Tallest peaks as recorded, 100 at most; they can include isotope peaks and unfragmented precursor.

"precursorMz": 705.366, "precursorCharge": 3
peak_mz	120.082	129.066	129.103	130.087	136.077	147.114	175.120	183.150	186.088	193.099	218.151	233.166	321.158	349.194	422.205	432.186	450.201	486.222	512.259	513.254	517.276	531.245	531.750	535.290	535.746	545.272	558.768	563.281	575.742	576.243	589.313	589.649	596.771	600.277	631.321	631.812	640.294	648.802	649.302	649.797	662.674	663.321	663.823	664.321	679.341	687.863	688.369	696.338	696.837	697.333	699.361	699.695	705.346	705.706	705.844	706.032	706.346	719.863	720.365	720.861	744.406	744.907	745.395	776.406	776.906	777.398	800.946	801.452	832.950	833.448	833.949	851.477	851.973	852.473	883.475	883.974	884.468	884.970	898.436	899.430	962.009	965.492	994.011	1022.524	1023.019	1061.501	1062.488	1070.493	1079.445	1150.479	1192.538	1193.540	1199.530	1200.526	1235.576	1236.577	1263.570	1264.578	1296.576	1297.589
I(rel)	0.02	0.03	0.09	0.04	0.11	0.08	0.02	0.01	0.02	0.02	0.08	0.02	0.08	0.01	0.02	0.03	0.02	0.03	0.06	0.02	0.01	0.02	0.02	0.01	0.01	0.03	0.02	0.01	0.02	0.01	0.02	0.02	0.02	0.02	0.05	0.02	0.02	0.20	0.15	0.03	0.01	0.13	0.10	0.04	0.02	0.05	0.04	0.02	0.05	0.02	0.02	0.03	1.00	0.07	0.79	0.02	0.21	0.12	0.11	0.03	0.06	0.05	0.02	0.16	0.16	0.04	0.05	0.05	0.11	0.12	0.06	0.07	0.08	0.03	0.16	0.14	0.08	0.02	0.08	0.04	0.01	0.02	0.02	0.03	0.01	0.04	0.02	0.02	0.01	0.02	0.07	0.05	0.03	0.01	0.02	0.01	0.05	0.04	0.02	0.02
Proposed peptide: AGGYTLLLPKEDRNYM[Oxidation]TR - 0.99
Mods: oxidation on M16 | Explained intensity: 37% | Bonds covered: 9 of 17 | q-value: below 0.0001 | From protein: ATP-dependent zinc metalloprotease FtsH (ftsH, A0A8S0W6J9) | Residues: 447-464 | Protein's organism: Acididesulfobacillus acetoxydans | Measured neutral mass: 2113.076 Da
Peaks accounted for:
  175.120 y1
  486.222 y7^2
  663.321 y10^2
  719.863 y11^2
  776.406 y12^2
  832.950 y13^2
  883.475 y14^2
  129.066 b2
  186.088 b3
  450.201 b5
  563.281 b6
  631.321 y10-CH4SO^2
  687.863 y11-CH4SO^2
  744.406 y12-CH4SO^2
  800.946 y13-CH4SO^2
  851.477 y14-CH4SO^2
  432.186 b5-H2O
  545.272 b6-H2O
  422.205 a5
  535.290 a6
  699.361 p-H2O^3
  699.695 p-NH3^3
  136.077 immonium Y
  663.823 y10^2 iso1
  664.321 y10^2 iso2
  688.369 y11-CH4SO^2 iso1
  720.365 y11^2 iso1
  720.861 y11^2 iso2
  744.907 y12-CH4SO^2 iso1
  776.906 y12^2 iso1
  801.452 y13-CH4SO^2 iso1
  833.448 y13^2 iso1
  833.949 y13^2 iso2
  851.973 y14-CH4SO^2 iso1
  852.473 y14-CH4SO^2 iso2
  883.974 y14^2 iso1
  884.468 y14^2 iso2
  884.970 y14^2 iso3

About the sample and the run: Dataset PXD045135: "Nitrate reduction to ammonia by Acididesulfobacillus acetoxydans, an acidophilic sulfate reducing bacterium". The sample was obtained from Acididesulfobacillus acetoxydans. Recorded for this sample: strain: DSM 29876; material: cells; medium: anoxic basal medium with glycerol and yeast extract; time: mid-exponential phase; treatment: sulfate as electron acceptor (20 mM sulfate). Proteins were subjected to digestion with trypsin. MS/MS on Orbitrap Exploris 480, fragmentation by HCD.